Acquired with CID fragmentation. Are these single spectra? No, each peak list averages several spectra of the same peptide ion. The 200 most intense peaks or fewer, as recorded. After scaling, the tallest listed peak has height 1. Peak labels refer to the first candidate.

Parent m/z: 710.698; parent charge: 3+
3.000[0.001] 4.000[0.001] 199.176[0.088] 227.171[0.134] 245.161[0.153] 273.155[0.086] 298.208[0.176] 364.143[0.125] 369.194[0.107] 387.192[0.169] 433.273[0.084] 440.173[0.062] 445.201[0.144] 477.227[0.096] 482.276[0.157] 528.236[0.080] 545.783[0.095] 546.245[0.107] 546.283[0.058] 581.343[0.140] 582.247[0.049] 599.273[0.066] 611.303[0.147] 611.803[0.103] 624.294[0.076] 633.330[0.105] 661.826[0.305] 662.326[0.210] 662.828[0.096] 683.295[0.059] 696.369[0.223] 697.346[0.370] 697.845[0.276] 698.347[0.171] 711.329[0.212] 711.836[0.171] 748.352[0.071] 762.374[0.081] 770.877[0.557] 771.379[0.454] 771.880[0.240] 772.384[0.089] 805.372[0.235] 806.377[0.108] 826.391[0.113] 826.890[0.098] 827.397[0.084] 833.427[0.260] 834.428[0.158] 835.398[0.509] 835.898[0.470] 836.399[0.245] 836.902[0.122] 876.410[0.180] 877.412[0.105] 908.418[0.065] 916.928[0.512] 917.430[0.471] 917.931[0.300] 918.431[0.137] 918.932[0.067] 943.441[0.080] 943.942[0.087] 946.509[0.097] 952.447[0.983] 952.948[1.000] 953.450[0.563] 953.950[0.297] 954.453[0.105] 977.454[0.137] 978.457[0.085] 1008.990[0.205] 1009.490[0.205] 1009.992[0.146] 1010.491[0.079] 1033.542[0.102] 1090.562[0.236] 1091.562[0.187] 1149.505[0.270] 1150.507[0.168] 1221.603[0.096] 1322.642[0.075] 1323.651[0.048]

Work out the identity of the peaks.
| m/z | ion |
|---|---|
| 369.19 | y(3) |
| 482.28 | y(4) |
| 581.34 | y(5) |
| 696.37 | y(6) |
| 833.43 | y(7) |
| 946.51 | y(8) |
| 1033.54 | y(9) |
| 1090.56 | y(10) |
| 545.78 | y(10)++ |
| 1221.60 | y(11) |
| 611.30 | y(11)++ |
| 1322.64 | y(12) |
| 661.83 | y(12)++ |
| 697.35 | y(13)++ |
| 770.88 | y(14)++ |
| 835.40 | y(15)++ |
| 916.93 | y(16)++ |
| 952.45 | y(17)++ |
| 1008.99 | y(18)++ |
| 227.17 | b(2) |
| 298.21 | b(3) |
| 826.39 | y(15)-H2O++ |
| 908.42 | y(16)-NH3++ |
| 943.44 | y(17)-H2O++ |
| 199.18 | a(2) |
| 364.14 | int. AYE |
| 440.17 | int. YEF |
| 477.23 | int. LAYE |
| 546.28 | y(10)++ 13C |
| 611.80 | y(11)++ 13C |
| 662.33 | y(12)++ 13C |
| 662.83 | y(12)++ 13C2 |
| 697.85 | y(13)++ 13C |
| 698.35 | y(13)++ 13C2 |
| 771.38 | y(14)++ 13C |
| 771.88 | y(14)++ 13C2 |
| 772.38 | y(14)++ 13C3 |
| 826.89 | y(15)-H2O++ 13C |
| 827.40 | y(15)-H2O++ 13C2 |
| 834.43 | y(7) 13C |
| 835.90 | y(15)++ 13C |
| 836.40 | y(15)++ 13C2 |
| 836.90 | y(15)++ 13C3 |
| 917.43 | y(16)++ 13C |
| 917.93 | y(16)++ 13C2 |
| 918.43 | y(16)++ 13C3 |
| 943.94 | y(17)-H2O++ 13C |
| 952.95 | y(17)++ 13C |
| 953.45 | y(17)++ 13C2 |
| 953.95 | y(17)++ 13C3 |
| 1009.49 | y(18)++ 13C |
| 1009.99 | y(18)++ 13C2 |
| 1010.49 | y(18)++ 13C3 |
| 1091.56 | y(10) 13C |
| 1323.65 | y(12) 13C |

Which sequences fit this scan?
ILAYEFATMGSLHDVLHGR
Est. probability: 99%
Lower-ranked matches: nothing close

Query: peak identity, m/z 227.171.
m/z 227.171, ion b(2), the first 2 residues (IL), charge 1+.

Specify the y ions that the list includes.
y3, y4, y5, y6, y7, y8, y9, y10, y11, y12, y13, y14, y15, y16, y17 and y18.

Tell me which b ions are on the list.
b2 and b3.